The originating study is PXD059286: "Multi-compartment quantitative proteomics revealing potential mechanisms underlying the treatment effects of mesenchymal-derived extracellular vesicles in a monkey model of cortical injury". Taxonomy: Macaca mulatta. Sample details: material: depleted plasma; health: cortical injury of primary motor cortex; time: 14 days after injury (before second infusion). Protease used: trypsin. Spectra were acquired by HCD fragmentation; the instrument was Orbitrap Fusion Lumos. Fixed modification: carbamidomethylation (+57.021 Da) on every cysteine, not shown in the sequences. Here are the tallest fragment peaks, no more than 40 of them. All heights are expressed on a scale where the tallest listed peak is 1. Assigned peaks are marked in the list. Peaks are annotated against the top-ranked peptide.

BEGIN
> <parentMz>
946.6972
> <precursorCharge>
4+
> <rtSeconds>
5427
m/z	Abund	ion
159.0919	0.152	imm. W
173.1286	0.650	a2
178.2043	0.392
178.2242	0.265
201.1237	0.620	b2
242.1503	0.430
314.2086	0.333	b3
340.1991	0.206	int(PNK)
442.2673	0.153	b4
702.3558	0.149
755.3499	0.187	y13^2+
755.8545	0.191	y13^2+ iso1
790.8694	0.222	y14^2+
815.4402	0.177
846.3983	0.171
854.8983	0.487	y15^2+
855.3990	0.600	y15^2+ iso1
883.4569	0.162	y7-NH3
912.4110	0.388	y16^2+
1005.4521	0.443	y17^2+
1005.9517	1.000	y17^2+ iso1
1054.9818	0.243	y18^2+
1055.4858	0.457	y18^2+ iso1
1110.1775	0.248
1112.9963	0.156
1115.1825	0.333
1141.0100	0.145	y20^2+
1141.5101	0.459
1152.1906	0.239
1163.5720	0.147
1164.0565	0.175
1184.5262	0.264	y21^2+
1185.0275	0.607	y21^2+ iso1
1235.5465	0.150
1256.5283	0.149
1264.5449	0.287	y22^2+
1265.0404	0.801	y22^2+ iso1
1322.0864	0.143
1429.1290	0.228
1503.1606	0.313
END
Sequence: SLLQPNKFGGTICSGDVWDQASCSSSTPCIRQAR - 90%
Formula: C157H251N49O54S3
Theoretical neutral mass: 3782.7563 Da
Explained intensity: 67%
Cleavages seen: 12 of 33
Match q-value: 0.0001
Observed mass: 3782.760 Da